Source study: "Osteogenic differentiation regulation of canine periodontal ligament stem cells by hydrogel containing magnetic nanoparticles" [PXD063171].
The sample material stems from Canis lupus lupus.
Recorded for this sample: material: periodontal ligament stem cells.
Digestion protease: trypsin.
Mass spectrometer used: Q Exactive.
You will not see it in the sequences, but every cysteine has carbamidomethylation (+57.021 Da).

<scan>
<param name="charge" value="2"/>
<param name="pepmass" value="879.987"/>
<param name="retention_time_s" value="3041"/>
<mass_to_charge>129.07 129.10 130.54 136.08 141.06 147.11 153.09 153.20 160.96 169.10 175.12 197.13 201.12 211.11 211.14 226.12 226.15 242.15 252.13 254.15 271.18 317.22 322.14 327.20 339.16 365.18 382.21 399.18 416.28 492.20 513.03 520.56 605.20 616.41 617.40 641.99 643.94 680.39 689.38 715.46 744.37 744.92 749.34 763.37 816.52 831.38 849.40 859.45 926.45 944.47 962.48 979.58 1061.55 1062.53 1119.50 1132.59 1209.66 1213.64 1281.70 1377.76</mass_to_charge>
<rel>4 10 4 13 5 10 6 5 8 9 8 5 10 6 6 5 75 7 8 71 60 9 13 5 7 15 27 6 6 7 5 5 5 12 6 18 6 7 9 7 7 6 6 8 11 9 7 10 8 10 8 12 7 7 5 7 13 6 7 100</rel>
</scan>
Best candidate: (+26)-NLQPATEYTVSLVAVK, probability 0.80
Observed mass: 1757.959 Da
Assignments: 129.10 is y1-H2O, 136.08 is Imm-Y, 141.06 is b1, 147.11 is y1, 169.10 is internal-PA, 201.12 is internal-TV, 226.12 is internal-QP, 226.15 is a2, 242.15 is internal-LQ, 254.15 is b2, 317.22 is y3, 365.18 is b3-NH3, 382.21 is b3, 399.18 is internal-PATE, 416.28 is y4, 616.41 is y6, 680.39 is y13-H2O++, 689.38 is y13++, 763.37 is b7-NH3, 816.52 is y8, 979.58 is y9, 1209.66 is y11, 1377.76 is y13